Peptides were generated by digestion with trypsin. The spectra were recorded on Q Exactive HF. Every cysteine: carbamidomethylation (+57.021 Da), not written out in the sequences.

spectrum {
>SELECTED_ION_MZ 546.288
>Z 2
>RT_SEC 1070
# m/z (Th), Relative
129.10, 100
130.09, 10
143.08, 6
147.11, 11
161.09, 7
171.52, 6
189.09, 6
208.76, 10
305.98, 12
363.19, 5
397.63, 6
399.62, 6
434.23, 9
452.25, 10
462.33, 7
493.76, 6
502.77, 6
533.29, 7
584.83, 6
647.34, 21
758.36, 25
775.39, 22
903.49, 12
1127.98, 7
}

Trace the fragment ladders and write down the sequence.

For precursor m/z 546.288 and charge 2+: neutral mass 1090.561 Da.

y-ion series, C-terminus onward, starting at 19.018 (water plus a proton):
y1 147.11: +128.09 = K
y3 363.19: +216.08 = a gap that could be D + T, or E + S
y4 434.23: +71.04 = A
y5 533.29: +99.06 = V
y6 647.34: +114.05 = N
y7 775.39: +128.05 = Q
y8 903.49: +128.10 = K
The gap from the last y ion to the whole peptide (MH+) is 188.08, which corresponds to a gap that could be G + M, or S + T

Sequence with mass gaps: [gap 188.08]KQNVA[gap 216.08]K.

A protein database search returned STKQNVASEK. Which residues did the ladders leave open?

188.08 = ST (calculated 188.080)
216.08 = SE (calculated 216.075)
Whole peptide: calculated 1090.562 Da, measured 1090.561.

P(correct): 0.99
Peak labels: y1-H2O at 129.10, y1-NH3 at 130.09, y1 at 147.11, a2 at 161.09, b2 at 189.09, y3 at 363.19, y4 at 434.23, y8++ at 452.25, y9-H2O++ at 493.76, y9++ at 502.77, y5 at 533.29, y6 at 647.34, y7-NH3 at 758.36, y7 at 775.39, y8 at 903.49